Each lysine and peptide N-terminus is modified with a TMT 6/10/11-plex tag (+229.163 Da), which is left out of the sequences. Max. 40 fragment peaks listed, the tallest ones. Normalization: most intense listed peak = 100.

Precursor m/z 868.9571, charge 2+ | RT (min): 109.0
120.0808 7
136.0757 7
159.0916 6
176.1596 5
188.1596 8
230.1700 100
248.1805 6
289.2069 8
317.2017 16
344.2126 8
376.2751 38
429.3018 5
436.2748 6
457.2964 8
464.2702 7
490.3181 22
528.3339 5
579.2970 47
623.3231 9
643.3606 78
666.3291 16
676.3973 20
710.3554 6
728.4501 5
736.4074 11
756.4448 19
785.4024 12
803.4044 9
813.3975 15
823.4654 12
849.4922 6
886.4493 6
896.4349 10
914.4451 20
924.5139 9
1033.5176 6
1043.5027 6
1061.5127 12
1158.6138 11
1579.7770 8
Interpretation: SFDSFTFWNK
Confidence in the match: secure
Modified residues: only the fixed ones; Chemical formula: C78[13C]8H119N15[15N]2O21; Matched intensity: 67%; Bond coverage: 9 of 9; Protein match: Uncharacterized protein, isoform G (Dmel\CG9813, A0A0B4KFY8); Position in protein: 435-444; Measured neutral mass: 1735.900 Da
Assigned peaks:
cleaved tag: 230.1700
b3: 579.2970
y1: 376.2751
y2: 490.3181
y3: 676.3973
b6: 914.4451
b4: 666.3291
b1: 317.2017
b5: 813.3975
a5: 785.4024
b7: 1061.5127
y4: 823.4654
y7: 1158.6138
b6-H2O: 896.4349
y5: 924.5139
a1: 289.2069
b2: 464.2702
Imm-F: 120.0808
a7: 1033.5176
b7-H2O: 1043.5027
Imm-W: 159.0916
a2: 436.2748
a6: 886.4493

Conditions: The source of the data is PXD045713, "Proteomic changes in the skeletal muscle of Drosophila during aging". The analysed material came from Drosophila melanogaster. Recorded for this sample: run type: fraction series; strain: w1118; material: thorax (skeletal muscle), male; mixed conditions: age 1 week and 8 weeks; fraction: 12. Digested with trypsin. The fragmentation method was HCD, and the measurements were made on Orbitrap Fusion.